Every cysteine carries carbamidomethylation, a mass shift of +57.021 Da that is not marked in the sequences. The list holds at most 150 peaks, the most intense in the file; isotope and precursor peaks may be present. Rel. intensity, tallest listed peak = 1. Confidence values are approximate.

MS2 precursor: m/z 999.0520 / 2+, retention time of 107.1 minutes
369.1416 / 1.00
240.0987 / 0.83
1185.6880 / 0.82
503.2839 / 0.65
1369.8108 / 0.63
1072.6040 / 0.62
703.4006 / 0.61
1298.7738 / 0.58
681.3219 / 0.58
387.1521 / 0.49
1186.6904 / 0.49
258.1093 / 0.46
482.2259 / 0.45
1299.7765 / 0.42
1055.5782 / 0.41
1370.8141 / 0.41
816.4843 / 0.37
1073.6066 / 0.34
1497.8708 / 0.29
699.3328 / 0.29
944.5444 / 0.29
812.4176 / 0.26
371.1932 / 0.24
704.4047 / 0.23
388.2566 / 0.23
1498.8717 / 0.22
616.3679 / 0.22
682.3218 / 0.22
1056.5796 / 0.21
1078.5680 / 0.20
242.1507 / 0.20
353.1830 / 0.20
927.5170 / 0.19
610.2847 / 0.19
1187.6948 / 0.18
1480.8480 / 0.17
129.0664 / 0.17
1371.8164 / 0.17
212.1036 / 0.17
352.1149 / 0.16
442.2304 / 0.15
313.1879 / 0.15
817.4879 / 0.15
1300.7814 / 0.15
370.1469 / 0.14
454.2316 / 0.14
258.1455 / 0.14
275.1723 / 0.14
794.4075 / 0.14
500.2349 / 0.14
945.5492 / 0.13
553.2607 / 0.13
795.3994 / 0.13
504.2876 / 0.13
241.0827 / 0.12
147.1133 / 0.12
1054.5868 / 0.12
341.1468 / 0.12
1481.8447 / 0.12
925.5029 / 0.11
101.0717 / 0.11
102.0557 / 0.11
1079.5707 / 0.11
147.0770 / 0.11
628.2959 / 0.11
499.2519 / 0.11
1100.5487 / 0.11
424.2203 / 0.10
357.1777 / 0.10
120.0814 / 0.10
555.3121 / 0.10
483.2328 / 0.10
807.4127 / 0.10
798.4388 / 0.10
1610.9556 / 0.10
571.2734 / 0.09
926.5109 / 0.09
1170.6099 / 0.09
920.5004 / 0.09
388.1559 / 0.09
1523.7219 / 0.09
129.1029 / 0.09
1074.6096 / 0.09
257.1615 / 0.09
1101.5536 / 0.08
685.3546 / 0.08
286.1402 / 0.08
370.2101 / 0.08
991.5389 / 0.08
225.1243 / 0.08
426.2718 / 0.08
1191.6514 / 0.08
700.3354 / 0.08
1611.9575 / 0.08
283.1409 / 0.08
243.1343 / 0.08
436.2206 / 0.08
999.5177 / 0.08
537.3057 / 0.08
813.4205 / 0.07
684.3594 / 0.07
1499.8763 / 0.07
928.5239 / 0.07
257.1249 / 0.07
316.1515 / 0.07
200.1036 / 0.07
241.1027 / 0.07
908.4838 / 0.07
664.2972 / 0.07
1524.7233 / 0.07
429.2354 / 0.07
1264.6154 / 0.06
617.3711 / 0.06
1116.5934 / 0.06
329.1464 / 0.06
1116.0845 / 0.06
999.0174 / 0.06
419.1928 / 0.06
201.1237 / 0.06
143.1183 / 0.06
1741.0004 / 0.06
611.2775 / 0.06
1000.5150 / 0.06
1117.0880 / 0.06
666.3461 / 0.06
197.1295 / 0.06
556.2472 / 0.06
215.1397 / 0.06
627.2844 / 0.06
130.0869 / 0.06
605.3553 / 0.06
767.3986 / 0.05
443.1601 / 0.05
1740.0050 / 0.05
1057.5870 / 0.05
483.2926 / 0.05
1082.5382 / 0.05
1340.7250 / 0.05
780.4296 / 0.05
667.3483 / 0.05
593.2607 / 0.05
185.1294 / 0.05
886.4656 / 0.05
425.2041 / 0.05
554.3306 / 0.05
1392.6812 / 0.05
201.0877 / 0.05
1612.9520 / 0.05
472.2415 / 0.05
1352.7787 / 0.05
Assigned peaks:
y1 +K	147.1133
y2 +Q	275.1723
y3 +L	388.2566
y4 +D	503.2839
y5 +I	616.3679
y6 +S	703.4006
y7 +L	816.4843
y8 +Q	944.5444
y9 +Q	1072.6040
y10 +I	1185.6880
y11 +L	1298.7738
y12 +A	1369.8108
y13 +Q	1497.8708
y14 +L	1610.9556
y15 +E	1740.0050
b2 +EQ	258.1093
b3 +E	387.1521
b4 +L	500.2349
b5 +Q	628.2959
b6 +A	699.3328
b7 +L	812.4176
b8 +I	925.5029
y1-H2O	129.1029
y1-NH3	130.0869
y2-H2O	257.1615
y2-NH3	258.1455
y8-NH3	927.5170
y9-H2O	1054.5868
y9-NH3	1055.5782
y12-NH3	1352.7787
y13-NH3	1480.8480
b2-H2O	240.0987
b2-NH3	241.0827
b3-H2O	369.1416
b4-H2O	482.2259
b5-H2O	610.2847
b6-H2O	681.3219
b7-H2O	794.4075
b8-NH3	908.4838
a1	102.0557
a4	472.2415
int. AL	185.1294
int. QA	200.1036
int. LS	201.1237
int. EL-CO	215.1397
int. EL-H2O	225.1243
int. LQ	242.1507
int. EL	243.1343
int. QQ	257.1249
int. LQA	313.1879
int. SID	316.1515
int. QEL-H2O	353.1830
int. DLQ	357.1777
int. IQQ	370.2101
int. QEL	371.1932
int. LQAL	426.2718
int. LSID	429.2354
int. ELQA	442.2304
int. LIQQ	483.2926
int. QELQ	499.2519
imm Q	101.0717
b2-H2O iso1	241.1027
b3-H2O iso1	370.1469
b3 iso1	388.1559
b4-H2O iso1	483.2328
y4 iso1	504.2876
y5 iso1	617.3711
b6-H2O iso1	682.3218
b6 iso1	700.3354
y6 iso1	704.4047
b7 iso1	813.4205
y7 iso1	817.4879
b8 iso1	926.5109
y8-NH3 iso1	928.5239
y8 iso1	945.5492
y9-NH3 iso1	1056.5796
y9-NH3 iso2	1057.5870
y9 iso1	1073.6066
y9 iso2	1074.6096
y10 iso1	1186.6904
y10 iso2	1187.6948
y11 iso1	1299.7765
y11 iso2	1300.7814
y12 iso1	1370.8141
y12 iso2	1371.8164
y13-NH3 iso1	1481.8447
y13 iso1	1498.8717
y13 iso2	1499.8763
y14 iso1	1611.9575
y14 iso2	1612.9520
y15 iso1	1741.0004
Peptide call: EQELQALIQQLSIDLQK
Reliability: 99%
PTMs: none | Monoisotopic mass: 1996.0841 Da | Precursor error: +2.7 ppm | Protein match: Golgin subfamily A member 1 (GOLGA1, Q92805) | Position in protein: 265-281 | Order not fixed by the main ion series: E1-Q2

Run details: The sample originates from Homo sapiens. The sample: material: bladder tissue; method: LC-MS/MS, Q Exactive HF. For digestion, trypsin was used. Fragmented using HCD.